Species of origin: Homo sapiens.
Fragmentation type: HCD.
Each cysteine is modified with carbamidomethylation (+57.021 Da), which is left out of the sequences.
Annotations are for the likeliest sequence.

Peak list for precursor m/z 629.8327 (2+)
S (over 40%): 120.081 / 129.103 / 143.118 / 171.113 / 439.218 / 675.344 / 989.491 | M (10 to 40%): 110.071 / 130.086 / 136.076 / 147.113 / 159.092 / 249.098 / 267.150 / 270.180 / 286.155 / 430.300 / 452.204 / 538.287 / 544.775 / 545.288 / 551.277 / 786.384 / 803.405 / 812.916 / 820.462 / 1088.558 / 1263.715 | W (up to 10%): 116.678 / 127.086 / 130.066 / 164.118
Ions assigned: [(147.113, "y1 +K"), (439.218, "y3 +YE"), (538.287, "y4 +V"), (675.344, "y5 +H"), (803.405, "y6 +Q"), (989.491, "y7 +W"), (1088.558, "y8 +V"), (544.775, "y8++"), (171.113, "b2 +GI"), (270.180, "b3 +V"), (129.103, "y1-H2O"), (130.086, "y1-NH3"), (786.384, "y6-NH3"), (143.118, "a2"), (286.155, "internal VW"), (452.204, "internal WQH"), (551.277, "internal VWQH"), (110.071, "imm H"), (136.076, "imm Y"), (159.092, "imm W")]
ID: GIVWQHVYEK (confidence 99%)
Modifications: none
Monoisotopic mass: 1257.6506 Da
Precursor mass error: +0.2 ppm
Protein's organism: Homo sapiens
Order not shown by the fragments: G1-I2, Y8-E9